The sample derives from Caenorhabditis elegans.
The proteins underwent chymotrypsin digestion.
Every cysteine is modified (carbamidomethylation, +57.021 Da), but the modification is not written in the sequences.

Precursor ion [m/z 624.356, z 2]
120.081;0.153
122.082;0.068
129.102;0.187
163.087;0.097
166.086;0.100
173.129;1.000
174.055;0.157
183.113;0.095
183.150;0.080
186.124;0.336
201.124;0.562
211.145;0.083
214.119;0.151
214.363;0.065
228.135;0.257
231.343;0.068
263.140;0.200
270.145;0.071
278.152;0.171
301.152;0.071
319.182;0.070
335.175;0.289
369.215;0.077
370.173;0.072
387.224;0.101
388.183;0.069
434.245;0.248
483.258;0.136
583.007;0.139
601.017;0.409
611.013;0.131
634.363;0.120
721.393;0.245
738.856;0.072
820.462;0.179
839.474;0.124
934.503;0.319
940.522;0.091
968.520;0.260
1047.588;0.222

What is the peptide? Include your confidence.
SIINVSSIVGKM (prob. 99%)

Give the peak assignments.
a2 at 173.129; b2-H2O at 183.113; int GK at 186.124; b2 at 201.124; int NV at 214.119; int IN at 228.135; y2 at 278.152; int NVS at 301.152; y3 at 335.175; int VSSI at 387.224; int NVSS at 388.183; y4 at 434.245; y6 at 634.363; y7 at 721.393; y8 at 820.462; y9 at 934.503; y10 at 1047.588

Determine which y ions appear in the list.
y2, y3, y4, y6, y7, y8, y9 and y10.

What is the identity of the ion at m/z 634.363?
Ion: y6. m/z: 634.363. Corresponds to the last 6 residues (SIVGKM), charge 1+.